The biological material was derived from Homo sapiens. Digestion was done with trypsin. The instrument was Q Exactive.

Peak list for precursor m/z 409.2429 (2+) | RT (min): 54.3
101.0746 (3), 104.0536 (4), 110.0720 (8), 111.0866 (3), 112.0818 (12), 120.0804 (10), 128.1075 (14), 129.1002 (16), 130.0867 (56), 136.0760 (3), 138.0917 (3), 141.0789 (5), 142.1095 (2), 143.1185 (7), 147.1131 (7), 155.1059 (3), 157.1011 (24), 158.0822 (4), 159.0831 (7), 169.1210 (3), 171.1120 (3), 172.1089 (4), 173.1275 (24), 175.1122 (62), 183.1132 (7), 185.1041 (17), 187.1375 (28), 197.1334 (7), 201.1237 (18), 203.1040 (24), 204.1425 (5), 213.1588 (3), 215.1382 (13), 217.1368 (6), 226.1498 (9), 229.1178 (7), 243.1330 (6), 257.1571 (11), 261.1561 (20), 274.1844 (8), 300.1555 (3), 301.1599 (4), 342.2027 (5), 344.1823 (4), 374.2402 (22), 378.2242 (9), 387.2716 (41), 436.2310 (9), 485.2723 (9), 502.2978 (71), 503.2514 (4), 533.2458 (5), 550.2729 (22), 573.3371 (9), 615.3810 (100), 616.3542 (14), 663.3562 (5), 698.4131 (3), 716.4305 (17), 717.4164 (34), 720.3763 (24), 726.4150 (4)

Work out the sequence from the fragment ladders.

Precursor m/z = 409.2429, charge = 2+, neutral mass = 816.471 Da.

Series: y; read from: C-terminus; start: water plus a proton (19.018):
y2 274.1844: +255.1666 = a gap that fits R + V (order open)
y3 387.2716: +113.0872 = L/I
y4 502.2978: +115.0262 = D
y5 615.3810: +113.0832 = L/I
y6 716.4305: +101.0495 = T
Whole peptide (MH+) minus the last y ion: 101.05 = T

Reading, N- to C-terminus: TTLDL(255.1666 Da) (unresolved stretches are given as masses). L = Leu or Ile.

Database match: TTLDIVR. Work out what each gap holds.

VR accounts for the 255.1666 gap (calc. 255.170).
Its calculated mass is 816.471 Da, and the precursor gives 816.471.

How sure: 0.99
Assigned peaks: y5 = 615.3810, y4 = 502.2978, y3 = 387.2716, b2 = 203.1040, y6 = 716.4305, y2-NH3 = 257.1571, y4-NH3 = 485.2723, y2 = 274.1844, internal LDI = 342.2027, y6-H2O = 698.4131